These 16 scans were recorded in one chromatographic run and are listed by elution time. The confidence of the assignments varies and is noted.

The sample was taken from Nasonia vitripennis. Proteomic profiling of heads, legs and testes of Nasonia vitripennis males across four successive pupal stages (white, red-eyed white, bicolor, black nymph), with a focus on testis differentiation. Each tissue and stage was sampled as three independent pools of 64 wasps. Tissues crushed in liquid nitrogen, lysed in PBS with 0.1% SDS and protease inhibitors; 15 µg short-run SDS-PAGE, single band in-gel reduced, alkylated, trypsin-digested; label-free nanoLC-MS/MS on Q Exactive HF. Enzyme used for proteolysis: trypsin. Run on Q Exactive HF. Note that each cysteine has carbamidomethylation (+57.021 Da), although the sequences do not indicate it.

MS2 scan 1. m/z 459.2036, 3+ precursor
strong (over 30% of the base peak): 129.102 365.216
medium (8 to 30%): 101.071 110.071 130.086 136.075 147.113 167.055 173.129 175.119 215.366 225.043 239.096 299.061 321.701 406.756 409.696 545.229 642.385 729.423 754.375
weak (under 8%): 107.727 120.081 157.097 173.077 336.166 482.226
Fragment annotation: nothing assigned
Call: unassigned

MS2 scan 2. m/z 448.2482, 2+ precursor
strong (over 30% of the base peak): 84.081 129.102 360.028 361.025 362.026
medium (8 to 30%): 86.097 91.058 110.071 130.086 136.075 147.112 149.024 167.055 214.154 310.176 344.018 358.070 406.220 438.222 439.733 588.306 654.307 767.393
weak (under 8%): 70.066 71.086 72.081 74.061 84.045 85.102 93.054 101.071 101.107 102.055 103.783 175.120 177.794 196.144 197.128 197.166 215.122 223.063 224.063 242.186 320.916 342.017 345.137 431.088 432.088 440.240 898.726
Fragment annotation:
- 147.112: y1 +K
- 310.176: y2 +Y
- 654.307: y5 +SQE
- 767.393: y6 +L
- 242.186: b2 +KL
- 129.102: y1-H2O
- 130.086: y1-NH3
- 101.107: a1
- 439.733: prec-NH3^2+
- 345.137: SQE internal
- 84.045: imm E-H2O
- 84.081: imm K-NH3
- 86.097: imm L/I
- 101.071: imm Q
- 102.055: imm E
- 136.075: imm Y
Call: KLSQEYK
Posterior probability: 0.60

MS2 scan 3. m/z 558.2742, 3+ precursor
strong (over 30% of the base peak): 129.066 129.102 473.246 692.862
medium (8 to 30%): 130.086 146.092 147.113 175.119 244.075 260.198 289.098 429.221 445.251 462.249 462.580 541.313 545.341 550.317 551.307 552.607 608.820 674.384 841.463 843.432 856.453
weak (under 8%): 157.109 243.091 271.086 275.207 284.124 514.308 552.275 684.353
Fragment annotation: nothing assigned
Call: not identified

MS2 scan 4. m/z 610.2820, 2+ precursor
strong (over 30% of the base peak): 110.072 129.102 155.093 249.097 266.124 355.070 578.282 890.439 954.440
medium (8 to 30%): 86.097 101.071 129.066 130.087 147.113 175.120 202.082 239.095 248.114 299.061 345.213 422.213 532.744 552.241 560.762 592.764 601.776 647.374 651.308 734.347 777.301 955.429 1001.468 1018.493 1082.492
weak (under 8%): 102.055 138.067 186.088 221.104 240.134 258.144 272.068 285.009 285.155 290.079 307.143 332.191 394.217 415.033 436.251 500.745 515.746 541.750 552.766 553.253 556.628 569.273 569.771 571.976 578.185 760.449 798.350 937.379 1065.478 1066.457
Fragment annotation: nothing assigned
Call: unassigned

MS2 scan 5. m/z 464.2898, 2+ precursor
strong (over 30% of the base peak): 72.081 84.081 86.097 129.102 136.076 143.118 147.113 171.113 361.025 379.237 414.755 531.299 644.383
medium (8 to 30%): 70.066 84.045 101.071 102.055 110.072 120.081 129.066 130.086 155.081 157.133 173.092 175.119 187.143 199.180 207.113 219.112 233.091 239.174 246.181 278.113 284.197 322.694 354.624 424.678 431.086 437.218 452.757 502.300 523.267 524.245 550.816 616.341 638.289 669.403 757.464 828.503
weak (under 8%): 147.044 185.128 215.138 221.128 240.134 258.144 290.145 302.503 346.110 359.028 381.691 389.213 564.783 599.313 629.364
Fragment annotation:
- 147.113: y1 +K
- 531.299: y4 +NNR
- 644.383: y5 +I
- 322.694: y5^2+
- 757.464: y6 +L
- 379.237: y6^2+
- 828.503: y7 +A
- 414.755: y7^2+
- 171.113: b2 +VA
- 284.197: b3 +L
- 129.102: y1-H2O
- 130.086: y1-NH3
- 143.118: a2
- 157.133: AL-CO internal
- 185.128: AL internal
- 72.081: imm V
- 84.081: imm K-NH3
- 86.097: imm L/I
Call: VALINNRK
Posterior probability: 0.80

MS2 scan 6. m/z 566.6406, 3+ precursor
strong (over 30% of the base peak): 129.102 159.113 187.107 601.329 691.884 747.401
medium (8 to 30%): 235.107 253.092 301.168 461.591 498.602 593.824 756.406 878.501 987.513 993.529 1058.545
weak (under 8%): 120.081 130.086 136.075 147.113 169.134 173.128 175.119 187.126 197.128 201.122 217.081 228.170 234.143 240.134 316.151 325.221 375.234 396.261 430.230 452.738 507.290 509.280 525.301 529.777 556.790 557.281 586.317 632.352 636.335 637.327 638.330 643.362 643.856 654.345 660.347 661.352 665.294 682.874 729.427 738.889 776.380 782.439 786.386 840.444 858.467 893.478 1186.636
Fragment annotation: nothing assigned
Call: unknown

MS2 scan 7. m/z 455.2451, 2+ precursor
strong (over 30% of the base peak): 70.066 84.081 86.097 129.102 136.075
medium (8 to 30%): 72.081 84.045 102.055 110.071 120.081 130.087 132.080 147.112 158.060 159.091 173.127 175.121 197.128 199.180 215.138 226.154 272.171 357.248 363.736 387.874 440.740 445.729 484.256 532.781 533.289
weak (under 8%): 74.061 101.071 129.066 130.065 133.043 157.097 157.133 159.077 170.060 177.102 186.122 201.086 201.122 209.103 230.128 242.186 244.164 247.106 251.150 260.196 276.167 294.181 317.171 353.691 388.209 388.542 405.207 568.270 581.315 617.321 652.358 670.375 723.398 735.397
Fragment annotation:
- 147.112: y1 +K
- 294.181: y2 +F
- 186.122: b2 +KG
- 388.209: b4 +AM
- 129.102: y1-H2O
- 130.087: y1-NH3
- 84.081: imm K-NH3
- 86.097: imm L/I
- 120.081: imm F
Call: KGAMDIFK
Posterior probability: 0.40
Other contenders: WAETKFK (confidence 0.20)

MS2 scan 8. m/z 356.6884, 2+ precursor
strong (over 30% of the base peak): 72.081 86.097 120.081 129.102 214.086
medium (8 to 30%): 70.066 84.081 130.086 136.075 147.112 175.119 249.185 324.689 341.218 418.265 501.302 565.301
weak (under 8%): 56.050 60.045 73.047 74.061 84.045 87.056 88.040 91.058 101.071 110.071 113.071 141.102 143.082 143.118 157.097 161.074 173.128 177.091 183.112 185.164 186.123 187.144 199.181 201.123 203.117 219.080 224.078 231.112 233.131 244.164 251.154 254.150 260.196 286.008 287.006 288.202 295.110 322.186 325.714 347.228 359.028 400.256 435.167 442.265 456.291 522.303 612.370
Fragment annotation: nothing assigned
Call: not identified

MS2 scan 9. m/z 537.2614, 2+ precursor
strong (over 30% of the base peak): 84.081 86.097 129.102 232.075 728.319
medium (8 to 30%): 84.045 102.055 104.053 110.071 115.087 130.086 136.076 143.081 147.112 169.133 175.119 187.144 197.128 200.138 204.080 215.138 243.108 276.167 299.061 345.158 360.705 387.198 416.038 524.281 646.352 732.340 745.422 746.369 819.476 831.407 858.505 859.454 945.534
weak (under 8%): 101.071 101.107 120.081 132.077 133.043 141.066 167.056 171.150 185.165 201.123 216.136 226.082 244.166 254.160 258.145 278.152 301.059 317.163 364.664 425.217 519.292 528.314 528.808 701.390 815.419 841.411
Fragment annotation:
- 175.119: y1 +R
- 732.340: y6
- 831.407: y7 +V
- 243.108: b2 +NQ
- 226.082: b2-NH3
- 84.045: imm E-H2O
- 101.071: imm Q
- 102.055: imm E
Call: NQVGAENWR
Posterior probability: 0.40
Another precursor seems to contribute: KSLVQLETR, 2+, precursor 537.32. Ions: b2 216.136, y2 276.167, y5 646.352, y6 745.422, y7 858.505, y8 945.534

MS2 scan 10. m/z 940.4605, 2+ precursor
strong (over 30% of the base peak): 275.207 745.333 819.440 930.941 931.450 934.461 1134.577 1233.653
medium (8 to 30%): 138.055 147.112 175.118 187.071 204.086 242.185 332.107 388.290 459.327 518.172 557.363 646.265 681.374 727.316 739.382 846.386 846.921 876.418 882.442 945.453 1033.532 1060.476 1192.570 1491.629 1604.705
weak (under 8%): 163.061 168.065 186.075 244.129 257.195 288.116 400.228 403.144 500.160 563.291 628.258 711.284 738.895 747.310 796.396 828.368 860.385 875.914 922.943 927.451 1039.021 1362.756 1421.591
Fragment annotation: nothing assigned
Call: none found
Several fragments fit a peptide of similar m/z: DATDDKVTVDCAEAIKK, 2+, precursor 939.96. Ions: y1 147.112, b2 187.071, y2 275.207, y3 388.290, b4 403.144, y4 459.327, b5 518.172, b6 646.265, b7 745.333, y7 819.440, b8 846.386, y8 934.461, b9 945.453, y9 1033.532, b10 1060.476, y10 1134.577, y11 1233.653, b14 1491.629, b15 1604.705

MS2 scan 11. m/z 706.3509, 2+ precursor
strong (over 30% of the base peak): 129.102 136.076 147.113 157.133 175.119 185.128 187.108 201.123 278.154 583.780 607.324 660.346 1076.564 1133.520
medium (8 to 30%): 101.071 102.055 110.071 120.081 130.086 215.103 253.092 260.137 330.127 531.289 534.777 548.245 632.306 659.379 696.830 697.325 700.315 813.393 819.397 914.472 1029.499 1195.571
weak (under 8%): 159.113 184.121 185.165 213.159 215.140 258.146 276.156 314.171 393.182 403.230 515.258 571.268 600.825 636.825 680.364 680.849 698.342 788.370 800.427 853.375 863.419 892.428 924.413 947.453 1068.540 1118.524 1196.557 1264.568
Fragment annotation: nothing assigned
Call: none found
Several fragments fit a peptide of similar m/z: RFEDATVQADMK, 2+, precursor 705.84. Ions: y1 147.113, y2 278.154, y3 393.182, b4 548.245, b7 819.397, b8 947.453, b10 1133.520, b11 1264.568

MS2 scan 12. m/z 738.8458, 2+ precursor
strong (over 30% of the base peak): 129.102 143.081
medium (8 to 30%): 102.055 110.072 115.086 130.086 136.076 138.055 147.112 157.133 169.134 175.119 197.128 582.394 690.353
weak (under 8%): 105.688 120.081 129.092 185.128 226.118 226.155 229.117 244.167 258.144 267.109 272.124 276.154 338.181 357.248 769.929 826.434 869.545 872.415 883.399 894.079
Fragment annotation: nothing assigned
Call: no peptide assigned

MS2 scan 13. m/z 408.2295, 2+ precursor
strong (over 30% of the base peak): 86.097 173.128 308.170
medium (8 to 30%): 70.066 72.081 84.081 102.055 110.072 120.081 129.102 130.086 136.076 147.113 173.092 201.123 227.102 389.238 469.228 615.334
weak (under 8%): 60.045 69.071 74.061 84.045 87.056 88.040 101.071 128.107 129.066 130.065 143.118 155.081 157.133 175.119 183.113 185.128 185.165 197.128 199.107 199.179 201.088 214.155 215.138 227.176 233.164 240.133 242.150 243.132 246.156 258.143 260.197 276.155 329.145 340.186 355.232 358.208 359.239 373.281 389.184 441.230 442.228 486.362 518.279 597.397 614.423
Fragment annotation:
- 147.113: y1 +K
- 276.155: y2 +E
- 389.238: y3 +L
- 518.279: y4 +E
- 615.334: y5 +P
- 308.170: y5^2+
- 201.123: b2 +SL
- 129.102: y1-H2O
- 130.086: y1-NH3
- 258.143: y2-H2O
- 183.113: b2-H2O
- 60.045: a1
- 173.128: a2
- 199.107: PE-CO internal
- 215.138: EL-CO internal
- 227.102: PE internal
- 243.132: EL internal
- 340.186: LPE internal
- 469.228: PELE internal
- 70.066: imm P
- 84.045: imm E-H2O
- 84.081: imm K-NH3
- 86.097: imm L/I
- 102.055: imm E
Call: SLPELEK
Posterior probability: 0.65
Other contenders: TVPEIEK (confidence 0.15)

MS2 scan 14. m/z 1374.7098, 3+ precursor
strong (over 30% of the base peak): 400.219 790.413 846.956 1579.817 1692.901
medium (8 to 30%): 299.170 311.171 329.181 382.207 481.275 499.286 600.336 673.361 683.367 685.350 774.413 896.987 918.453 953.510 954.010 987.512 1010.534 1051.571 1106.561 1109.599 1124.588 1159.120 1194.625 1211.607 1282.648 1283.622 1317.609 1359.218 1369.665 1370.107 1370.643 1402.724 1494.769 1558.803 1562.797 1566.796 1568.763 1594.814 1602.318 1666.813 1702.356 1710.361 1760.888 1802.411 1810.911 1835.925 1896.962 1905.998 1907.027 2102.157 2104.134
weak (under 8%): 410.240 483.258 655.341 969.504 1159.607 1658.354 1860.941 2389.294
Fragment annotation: nothing assigned
Call: no reliable match

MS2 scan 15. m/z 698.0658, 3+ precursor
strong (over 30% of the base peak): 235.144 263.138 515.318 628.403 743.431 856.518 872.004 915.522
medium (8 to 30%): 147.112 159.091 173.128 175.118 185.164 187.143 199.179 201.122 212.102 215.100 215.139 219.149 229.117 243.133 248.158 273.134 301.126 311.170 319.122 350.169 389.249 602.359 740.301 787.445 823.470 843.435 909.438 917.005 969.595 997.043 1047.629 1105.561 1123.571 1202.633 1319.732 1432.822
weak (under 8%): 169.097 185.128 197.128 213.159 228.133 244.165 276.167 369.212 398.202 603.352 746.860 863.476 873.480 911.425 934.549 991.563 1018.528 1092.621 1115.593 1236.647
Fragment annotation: nothing assigned
Call: unassigned

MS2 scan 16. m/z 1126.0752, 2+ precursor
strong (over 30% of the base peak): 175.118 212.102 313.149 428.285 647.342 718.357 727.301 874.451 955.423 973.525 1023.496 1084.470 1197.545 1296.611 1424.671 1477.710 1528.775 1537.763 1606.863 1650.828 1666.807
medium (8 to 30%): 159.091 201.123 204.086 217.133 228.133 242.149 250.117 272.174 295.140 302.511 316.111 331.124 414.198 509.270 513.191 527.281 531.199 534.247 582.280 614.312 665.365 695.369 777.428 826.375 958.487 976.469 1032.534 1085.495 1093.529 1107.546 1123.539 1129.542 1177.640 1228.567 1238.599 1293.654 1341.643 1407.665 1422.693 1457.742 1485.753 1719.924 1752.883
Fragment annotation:
- 727.301: y5
- 826.375: y6 +V
- 955.423: y7 +E
- 1084.470: y8 +E
- 1197.545: y9 +L
- 1296.611: y10 +V
- 1424.671: y11 +Q
- 1537.763: y12 +I
- 1650.828: y13 +I
- 1032.534: y17^2+
- 1407.665: y11-NH3
- 1023.496: y17-H2O^2+
- 582.280: b6-H2O
- 695.369: b7-H2O
- 1666.807: b15-NH3
- 295.140: PNT-H2O internal
- 313.149: PNT internal
- 414.198: PNTT internal
- 527.281: PNTTI internal
Call: VSPNTTIIQVLEEVCQEYK via the M+1 peak
Posterior probability: 0.90